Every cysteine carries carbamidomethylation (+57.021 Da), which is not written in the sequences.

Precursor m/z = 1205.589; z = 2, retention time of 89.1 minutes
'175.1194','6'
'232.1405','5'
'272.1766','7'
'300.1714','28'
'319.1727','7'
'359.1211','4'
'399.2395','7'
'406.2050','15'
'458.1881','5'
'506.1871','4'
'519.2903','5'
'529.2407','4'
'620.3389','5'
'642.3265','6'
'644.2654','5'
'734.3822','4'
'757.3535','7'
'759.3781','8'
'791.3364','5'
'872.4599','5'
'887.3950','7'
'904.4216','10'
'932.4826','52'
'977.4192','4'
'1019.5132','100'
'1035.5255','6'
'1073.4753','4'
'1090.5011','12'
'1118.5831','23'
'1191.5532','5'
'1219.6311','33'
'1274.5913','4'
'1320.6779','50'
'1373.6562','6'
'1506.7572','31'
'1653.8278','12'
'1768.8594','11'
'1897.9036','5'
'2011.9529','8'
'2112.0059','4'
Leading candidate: IWVNEDFWTTVSPTNTLSSGR
Confidence: 99%
Mods: none
Share of listed intensity explained: 93%
Bond coverage: 18 of 20
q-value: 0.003
Protein: Col-46 (WBGene00112425, A0A2A6CC04)
Location: 295-315
Measured neutral mass: 2409.163 Da
Peptide ends: one end was not made by the enzyme
Order taken from the database: I1-W2, P13-T14
Peak annotations:
- y1, 175.1194
- y2, 232.1405
- a2, 272.1766
- b2, 300.1714
- y3, 319.1727
- internal NED, 359.1211
- b3, 399.2395
- y4, 406.2050
- internal VNED, 458.1881
- internal NEDF, 506.1871
- y5, 519.2903
- internal WVNE, 529.2407
- y6, 620.3389
- b5, 642.3265
- y7, 734.3822
- b6, 757.3535
- b7-17, 887.3950
- b7, 904.4216
- y9, 932.4826
- y10, 1019.5132
- b8-17, 1073.4753
- b8, 1090.5011
- y11, 1118.5831
- b9, 1191.5532
- y12, 1219.6311
- b10-18, 1274.5913
- y13, 1320.6779
- b11-18, 1373.6562
- y14, 1506.7572
- y15, 1653.8278
- y16, 1768.8594
- y17, 1897.9036
- y18, 2011.9529

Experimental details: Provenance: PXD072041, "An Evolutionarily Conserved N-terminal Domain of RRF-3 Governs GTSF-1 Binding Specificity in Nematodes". Species in the dataset: Caenorhabditis briggsae and Pristionchus pacificus. Recorded for this sample: material: whole animals (gravid adults); genotype: wild type; treatment: IgG control (rabbit IgG); time: adult; extract: immunoprecipitation. The proteins were cleaved with trypsin. Note that the data were acquired on Q Exactive Plus with HCD fragmentation.